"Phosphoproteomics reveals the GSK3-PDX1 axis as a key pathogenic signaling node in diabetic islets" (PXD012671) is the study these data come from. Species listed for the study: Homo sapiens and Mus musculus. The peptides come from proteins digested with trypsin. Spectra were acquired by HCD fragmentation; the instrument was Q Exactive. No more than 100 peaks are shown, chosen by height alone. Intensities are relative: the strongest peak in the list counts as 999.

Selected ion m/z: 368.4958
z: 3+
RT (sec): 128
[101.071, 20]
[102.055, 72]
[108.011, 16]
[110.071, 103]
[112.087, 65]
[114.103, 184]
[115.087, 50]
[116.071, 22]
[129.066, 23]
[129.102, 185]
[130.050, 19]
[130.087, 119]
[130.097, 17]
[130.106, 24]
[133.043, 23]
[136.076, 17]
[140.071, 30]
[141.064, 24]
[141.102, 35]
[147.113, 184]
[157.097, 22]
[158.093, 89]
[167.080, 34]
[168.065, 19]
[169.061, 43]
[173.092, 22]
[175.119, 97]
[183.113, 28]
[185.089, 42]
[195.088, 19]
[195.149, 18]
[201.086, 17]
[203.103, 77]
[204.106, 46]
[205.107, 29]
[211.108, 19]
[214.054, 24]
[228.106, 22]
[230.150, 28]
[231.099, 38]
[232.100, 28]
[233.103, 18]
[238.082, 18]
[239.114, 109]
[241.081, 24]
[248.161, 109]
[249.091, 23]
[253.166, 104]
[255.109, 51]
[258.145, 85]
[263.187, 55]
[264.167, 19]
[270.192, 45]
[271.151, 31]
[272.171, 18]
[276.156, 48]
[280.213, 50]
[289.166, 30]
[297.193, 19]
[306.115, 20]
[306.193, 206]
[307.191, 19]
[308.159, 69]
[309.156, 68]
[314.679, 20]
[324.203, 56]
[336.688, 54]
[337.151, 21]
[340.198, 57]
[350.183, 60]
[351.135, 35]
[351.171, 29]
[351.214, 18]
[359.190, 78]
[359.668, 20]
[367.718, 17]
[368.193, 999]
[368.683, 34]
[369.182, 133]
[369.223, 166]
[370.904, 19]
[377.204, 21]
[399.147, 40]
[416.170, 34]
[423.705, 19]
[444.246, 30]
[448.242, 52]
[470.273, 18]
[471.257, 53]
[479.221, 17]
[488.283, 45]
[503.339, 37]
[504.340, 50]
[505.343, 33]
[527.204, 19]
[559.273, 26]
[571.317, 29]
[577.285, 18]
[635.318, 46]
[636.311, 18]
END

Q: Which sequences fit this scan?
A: THC(+57.02)QEAETK (90%)

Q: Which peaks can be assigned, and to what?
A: 101.07 is imm(Q) | 102.06 is imm(E) | 110.07 is imm(H) | 116.07 is y2-17^2+ | 129.10 is y1-18 | 130.09 is y1-17 | 133.04 is imm(C(cam)) | 147.11 is y1 | 230.15 is y2-18 | 239.11 is b2 | 248.16 is y2 | 359.19 is y3-18 | 377.20 is y3 | 399.15 is b3 | 448.24 is y4 | 527.20 is b4 | 559.27 is y5-18 | 577.29 is y5

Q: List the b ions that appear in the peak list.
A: b2, b3 and b4.